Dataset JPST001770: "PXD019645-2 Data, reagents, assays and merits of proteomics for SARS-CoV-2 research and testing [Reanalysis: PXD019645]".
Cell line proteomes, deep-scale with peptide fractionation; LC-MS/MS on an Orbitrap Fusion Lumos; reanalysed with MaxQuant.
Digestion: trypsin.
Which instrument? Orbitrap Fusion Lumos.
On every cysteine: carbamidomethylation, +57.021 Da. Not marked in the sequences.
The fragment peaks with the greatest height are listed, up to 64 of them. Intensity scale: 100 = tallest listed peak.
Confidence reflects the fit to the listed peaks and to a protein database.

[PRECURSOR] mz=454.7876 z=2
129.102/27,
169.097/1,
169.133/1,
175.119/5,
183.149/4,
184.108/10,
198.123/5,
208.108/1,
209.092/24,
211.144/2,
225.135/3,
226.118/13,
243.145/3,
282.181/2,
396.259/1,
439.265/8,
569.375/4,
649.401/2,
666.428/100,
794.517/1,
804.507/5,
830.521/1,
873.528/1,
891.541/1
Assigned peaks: y1 +R = 175.119 | y5 = 569.375 | y6 +P = 666.428 | y7 +K = 794.517 | b2 +NK = 243.145 | y4-NH3 = 439.265 | y6-NH3 = 649.401 | b2-H2O = 225.135 | b2-NH3 = 226.118 | PA internal = 169.097 | PI-CO internal = 183.149 | PI internal = 211.144 | IPA internal = 282.181
Proposed peptide: NKPIPALR 99%
Mods: none
Calculated mass: 907.5603 Da
Order taken from the database: I4-L7